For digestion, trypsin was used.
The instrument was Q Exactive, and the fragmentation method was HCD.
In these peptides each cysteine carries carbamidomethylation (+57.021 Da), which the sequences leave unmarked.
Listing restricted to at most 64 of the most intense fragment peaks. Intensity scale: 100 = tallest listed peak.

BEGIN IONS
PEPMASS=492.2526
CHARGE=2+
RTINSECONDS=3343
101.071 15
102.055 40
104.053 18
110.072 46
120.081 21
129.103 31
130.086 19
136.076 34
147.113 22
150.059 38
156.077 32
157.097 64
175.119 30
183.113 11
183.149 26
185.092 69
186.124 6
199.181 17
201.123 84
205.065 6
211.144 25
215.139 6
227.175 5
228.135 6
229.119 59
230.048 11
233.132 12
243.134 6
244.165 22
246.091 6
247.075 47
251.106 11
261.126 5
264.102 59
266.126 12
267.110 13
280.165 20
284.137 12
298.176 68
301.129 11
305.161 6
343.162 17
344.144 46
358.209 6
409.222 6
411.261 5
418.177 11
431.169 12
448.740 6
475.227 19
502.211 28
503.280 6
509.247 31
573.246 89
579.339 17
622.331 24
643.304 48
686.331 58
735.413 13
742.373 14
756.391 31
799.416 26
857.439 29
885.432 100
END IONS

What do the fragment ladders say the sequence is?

For the precursor at m/z 492.2526 in charge state 2+, the neutral mass is 982.491 Da.

The y series goes from the C-terminus, and its starting value is water plus a proton (19.018):
y1 156.077: +137.059 = H
y2 284.137: +128.060 = Q
y3 431.169: +147.032 = M(+15.99)
y4 502.211: +71.042 = A
y5 573.246: +71.035 = A
y6 686.331: +113.085 = L/I
y7 799.416: +113.085 = L/I
MH+ - last y ion: 184.08 = a gap, perhaps P + S

b ions, from the N-terminus, starting at a proton (1.007):
b2 185.092: +184.085 = a gap, perhaps P + S
b3 298.176: +113.084 = L/I
b4 411.261: +113.085 = L/I

Sequence with mass gaps: (184.085 Da)LLAAM[+15.9949]QH. L is written for L/I.

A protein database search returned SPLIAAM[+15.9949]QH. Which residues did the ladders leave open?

The gap of 184.085 is SP, calculated 184.085.
Whole peptide: calculated 982.491 Da, measured 982.491.

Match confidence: near certain
Marked peaks: 101.07 = immonium Q, 104.05 = immonium M, 110.07 = immonium H, 156.08 = y1, 157.10 = a2, 185.09 = b2, 266.13 = y2-H2O, 267.11 = y2-NH3, 280.17 = b3-H2O, 284.14 = y2, 298.18 = b3, 411.26 = b4, 418.18 = int. AAM[+15.9949]Q, 431.17 = y3, 448.74 = y8 2+, 502.21 = y4, 509.25 = y5-CH4SO, 573.25 = y5, 622.33 = y6-CH4SO, 686.33 = y6, 735.41 = y7-CH4SO, 799.42 = y7